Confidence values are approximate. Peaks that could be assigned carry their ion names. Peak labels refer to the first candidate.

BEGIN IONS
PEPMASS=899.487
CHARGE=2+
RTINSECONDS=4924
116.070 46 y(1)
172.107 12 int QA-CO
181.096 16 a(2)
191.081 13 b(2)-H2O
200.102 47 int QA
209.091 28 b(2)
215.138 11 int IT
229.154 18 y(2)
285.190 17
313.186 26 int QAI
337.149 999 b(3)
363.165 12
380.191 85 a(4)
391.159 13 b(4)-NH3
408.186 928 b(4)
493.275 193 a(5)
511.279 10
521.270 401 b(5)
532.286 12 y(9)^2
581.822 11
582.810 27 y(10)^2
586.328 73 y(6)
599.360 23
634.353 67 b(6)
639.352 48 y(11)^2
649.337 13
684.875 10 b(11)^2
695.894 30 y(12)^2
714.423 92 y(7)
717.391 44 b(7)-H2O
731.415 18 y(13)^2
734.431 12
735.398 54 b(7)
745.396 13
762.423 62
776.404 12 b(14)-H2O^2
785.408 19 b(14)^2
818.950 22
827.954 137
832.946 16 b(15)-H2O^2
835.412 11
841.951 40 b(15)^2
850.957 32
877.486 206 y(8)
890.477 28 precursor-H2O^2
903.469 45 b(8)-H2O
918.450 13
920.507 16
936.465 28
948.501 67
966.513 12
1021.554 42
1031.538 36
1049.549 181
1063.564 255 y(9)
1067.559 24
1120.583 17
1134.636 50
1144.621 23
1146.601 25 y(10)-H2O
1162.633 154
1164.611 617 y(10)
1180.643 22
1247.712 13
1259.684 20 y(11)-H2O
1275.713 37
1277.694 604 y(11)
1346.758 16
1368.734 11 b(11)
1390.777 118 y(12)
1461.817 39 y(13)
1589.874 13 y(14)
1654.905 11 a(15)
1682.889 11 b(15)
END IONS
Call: (-17.03)-QPQAIITWYKRGGSLP
Posterior probability: 99%
Modified residues: cyclisation to pyroglutamate on the N-terminus
Theoretical neutral mass: 1796.9574 Da
Intensity explained: 83%
Taxon: Homo sapiens
Precursor neutral mass: 1796.959 Da
Stretches of unproven order: Q1-P2, G12-S14

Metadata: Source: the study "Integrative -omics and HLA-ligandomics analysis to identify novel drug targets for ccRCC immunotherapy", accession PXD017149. The specimen is from Homo sapiens. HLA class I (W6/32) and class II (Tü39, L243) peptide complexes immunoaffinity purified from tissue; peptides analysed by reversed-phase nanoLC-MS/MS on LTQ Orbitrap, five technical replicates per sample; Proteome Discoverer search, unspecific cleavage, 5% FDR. Measurement was carried out with no protease digestion. For these measurements the instrument was LTQ Orbitrap and fragmentation was done by HCD.